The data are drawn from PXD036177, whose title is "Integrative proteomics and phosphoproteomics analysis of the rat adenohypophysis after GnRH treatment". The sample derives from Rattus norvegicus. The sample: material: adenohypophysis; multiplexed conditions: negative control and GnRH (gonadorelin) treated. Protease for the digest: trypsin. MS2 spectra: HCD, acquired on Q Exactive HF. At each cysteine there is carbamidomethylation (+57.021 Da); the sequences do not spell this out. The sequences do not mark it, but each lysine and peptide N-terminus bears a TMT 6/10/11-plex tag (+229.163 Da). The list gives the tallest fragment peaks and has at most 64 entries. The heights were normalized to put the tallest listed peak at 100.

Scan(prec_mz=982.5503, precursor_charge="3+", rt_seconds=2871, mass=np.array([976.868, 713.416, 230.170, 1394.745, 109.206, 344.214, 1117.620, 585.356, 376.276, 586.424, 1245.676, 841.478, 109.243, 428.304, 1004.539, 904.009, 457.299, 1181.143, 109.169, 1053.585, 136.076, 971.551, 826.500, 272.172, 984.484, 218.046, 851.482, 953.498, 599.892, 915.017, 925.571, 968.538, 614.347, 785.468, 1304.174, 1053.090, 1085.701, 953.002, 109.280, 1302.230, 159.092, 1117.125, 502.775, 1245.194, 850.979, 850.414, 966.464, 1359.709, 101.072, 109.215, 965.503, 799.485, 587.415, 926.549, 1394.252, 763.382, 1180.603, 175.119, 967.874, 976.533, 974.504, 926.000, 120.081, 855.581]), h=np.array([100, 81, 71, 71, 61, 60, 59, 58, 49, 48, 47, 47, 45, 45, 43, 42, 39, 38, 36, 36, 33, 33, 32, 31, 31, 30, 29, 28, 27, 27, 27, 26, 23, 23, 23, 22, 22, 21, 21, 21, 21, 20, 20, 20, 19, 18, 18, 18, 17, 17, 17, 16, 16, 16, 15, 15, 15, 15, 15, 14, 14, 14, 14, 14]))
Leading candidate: NLQQQYLQMNQEITELRPLK
Certainty: 99%
Elemental formula: C124[13C]8H219N33[15N]2O38S; Monoisotopic mass: 2944.6210 Da; Intensity explained: 58%; Bond coverage: 14 of 19; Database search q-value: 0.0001; From protein: Golgin B1 (Golgb1, G3V6A8); Location: 2868-2887; Taxon: Rattus norvegicus; Precursor neutral mass: 2944.629 Da
Peak assignments: 101.072 is immonium Q | 136.076 is immonium Y | 230.170 is tag ion | 344.214 is b1 | 376.276 is y1 | 428.304 is y5++ | 457.299 is b2 | 585.356 is b3 | 586.424 is y3 | 599.892 is y8++ | 713.416 is b4 | 785.468 is y11++ | 841.478 is b5 | 850.979 is y12++ | 851.482 is y12++ isotope | 915.017 is y13++ | 971.551 is y14++ | 976.533 is precursor-H2O+++ | 976.868 is precursor-NH3+++ | 1004.539 is b6 | 1053.090 is y15++ | 1053.585 is y15++ isotope | 1085.701 is y7 | 1117.125 is y16++ | 1117.620 is b7 | 1180.603 is b17++ | 1181.143 is y17++ | 1245.194 is y18++ | 1245.676 is b8 | 1359.709 is b9-NH3